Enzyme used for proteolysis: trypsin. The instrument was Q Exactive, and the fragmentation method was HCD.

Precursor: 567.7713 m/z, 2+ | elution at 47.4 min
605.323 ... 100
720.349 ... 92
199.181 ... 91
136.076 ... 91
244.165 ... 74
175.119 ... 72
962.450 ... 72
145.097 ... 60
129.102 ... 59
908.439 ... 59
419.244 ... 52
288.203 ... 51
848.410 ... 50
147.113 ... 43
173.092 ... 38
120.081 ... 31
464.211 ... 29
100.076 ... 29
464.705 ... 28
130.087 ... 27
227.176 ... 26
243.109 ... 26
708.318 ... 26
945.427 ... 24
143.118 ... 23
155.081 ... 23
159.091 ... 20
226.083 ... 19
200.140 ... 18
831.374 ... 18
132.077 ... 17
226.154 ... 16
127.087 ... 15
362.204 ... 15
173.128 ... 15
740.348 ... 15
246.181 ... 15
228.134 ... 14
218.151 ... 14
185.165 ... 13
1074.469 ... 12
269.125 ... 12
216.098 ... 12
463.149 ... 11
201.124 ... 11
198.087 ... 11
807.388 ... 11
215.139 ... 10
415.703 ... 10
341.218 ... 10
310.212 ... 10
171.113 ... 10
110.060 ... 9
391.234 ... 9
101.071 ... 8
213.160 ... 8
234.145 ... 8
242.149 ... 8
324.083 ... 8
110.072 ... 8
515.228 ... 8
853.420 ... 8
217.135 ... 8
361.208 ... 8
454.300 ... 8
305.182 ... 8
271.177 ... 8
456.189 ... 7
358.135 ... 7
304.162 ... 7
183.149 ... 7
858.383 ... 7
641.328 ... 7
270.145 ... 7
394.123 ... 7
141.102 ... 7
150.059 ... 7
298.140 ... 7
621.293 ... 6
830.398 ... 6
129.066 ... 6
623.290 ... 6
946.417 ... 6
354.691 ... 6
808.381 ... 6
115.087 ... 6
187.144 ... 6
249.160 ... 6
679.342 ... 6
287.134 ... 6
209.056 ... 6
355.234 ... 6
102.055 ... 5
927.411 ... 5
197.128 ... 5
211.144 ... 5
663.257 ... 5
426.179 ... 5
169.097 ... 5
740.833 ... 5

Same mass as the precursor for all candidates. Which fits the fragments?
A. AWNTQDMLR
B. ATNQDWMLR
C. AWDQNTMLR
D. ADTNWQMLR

ATNQDWMLR, listed as B.

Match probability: 99%
What each peak is:
- Q immonium, 101.07
- a2, 145.10
- b2-H2O, 155.08
- W immonium, 159.09
- b2, 173.09
- y1, 175.12
- b3-H2O, 269.13
- y2-NH3, 271.18
- b3, 287.13
- y2, 288.20
- int NQD, 358.14
- y6-H2O^2, 415.70
- y3, 419.24
- y4, 605.32
- y5, 720.35
- y6-H2O, 830.40
- y6-NH3, 831.37
- y6, 848.41
- y7-NH3, 945.43
- y7, 962.45
Another precursor seems to contribute: IITVSMEDVK, 2+, precursor 567.81. Ions: y1 147.11, b2 227.18, y2 246.18, y3 361.21, y5 621.29, y6 708.32, y7 807.39, y8 908.44